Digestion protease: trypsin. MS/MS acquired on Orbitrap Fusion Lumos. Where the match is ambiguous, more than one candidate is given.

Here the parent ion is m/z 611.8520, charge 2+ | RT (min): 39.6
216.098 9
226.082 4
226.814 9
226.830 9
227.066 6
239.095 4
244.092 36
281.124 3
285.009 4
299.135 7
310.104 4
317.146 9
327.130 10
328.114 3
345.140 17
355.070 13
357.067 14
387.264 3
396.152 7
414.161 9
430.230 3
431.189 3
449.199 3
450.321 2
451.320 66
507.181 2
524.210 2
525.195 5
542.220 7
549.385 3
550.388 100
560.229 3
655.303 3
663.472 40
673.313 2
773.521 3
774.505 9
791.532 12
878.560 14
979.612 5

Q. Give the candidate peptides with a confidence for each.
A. DQTSQIVK[TMTpro]
Confidence: secure, 99%

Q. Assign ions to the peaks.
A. 216.098 a2, 226.082 b2-H2O, 227.066 b2-NH3, 244.092 b2, 317.146 a3, 327.130 b3-H2O, 328.114 b3-NH3, 345.140 b3, 414.161 b4-H2O, 430.230 int TSQI, 451.320 y1, 542.220 b5-H2O, 550.388 y2, 560.229 b5, 655.303 b6-H2O, 663.472 y3, 673.313 b6, 773.521 y4-H2O, 774.505 y4-NH3, 791.532 y4, 878.560 y5, 979.612 y6

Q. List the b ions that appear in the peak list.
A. b2, b3, b5 and b6.

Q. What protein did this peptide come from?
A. Small ribosomal subunit protein uS15 (rpsO, Q6MMS3), residues 6 to 13.

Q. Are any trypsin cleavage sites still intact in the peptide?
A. It has none.

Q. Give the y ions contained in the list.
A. y1, y2, y3, y4, y5 and y6.